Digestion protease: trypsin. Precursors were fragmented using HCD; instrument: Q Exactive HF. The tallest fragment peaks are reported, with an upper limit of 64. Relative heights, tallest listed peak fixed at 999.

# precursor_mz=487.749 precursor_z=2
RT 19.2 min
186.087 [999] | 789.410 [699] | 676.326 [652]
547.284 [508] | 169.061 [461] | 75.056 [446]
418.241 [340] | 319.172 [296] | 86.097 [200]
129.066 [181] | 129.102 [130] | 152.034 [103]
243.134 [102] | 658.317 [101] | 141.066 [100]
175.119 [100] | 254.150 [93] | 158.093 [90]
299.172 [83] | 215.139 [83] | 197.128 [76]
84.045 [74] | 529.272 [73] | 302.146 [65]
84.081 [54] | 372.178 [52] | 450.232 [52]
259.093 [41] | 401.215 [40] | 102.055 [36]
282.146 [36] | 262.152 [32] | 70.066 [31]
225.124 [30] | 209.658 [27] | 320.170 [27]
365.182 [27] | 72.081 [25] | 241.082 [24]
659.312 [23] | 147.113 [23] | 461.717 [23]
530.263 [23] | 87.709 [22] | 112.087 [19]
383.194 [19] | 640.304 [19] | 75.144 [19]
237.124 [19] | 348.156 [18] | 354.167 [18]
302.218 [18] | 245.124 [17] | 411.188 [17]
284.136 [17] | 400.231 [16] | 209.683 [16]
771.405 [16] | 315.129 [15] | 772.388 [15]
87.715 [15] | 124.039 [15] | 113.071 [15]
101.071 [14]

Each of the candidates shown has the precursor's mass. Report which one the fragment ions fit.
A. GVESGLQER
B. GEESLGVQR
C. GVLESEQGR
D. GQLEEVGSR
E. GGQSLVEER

Final answer: D, GQLEEVGSR. Tally of matched b and y ions: 1 for A, 1 for B, 2 for C, 9 for D and 1 for E.

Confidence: 0.99
Ions assigned: y1 at 175.119 | y2 at 262.152 | y3 at 319.172 | y4 at 418.241 | y5 at 547.284 | y6 at 676.326 | y7 at 789.410 | b2 at 186.087 | b3 at 299.172 | y2-NH3 at 245.124 | y3-NH3 at 302.146 | y4-H2O at 400.231 | y4-NH3 at 401.215 | y5-H2O at 529.272 | y6-H2O at 658.317 | y7-H2O at 771.405 | y7-NH3 at 772.388 | y8-H2O 2+ at 450.232 | b2-NH3 at 169.061 | b3-NH3 at 282.146 | b4-NH3 at 411.188 | a2 at 158.093 | internal LE-CO at 215.139 | internal LE-H2O at 225.124 | internal EE-H2O at 241.082 | internal LE at 243.134 | internal EE at 259.093 | internal LEE-H2O at 354.167 | internal LEE at 372.178 | imm. V at 72.081 | imm. E-H2O at 84.045 | imm. L/I at 86.097 | imm. Q at 101.071 | imm. E at 102.055 | imm. R-NH3 at 112.087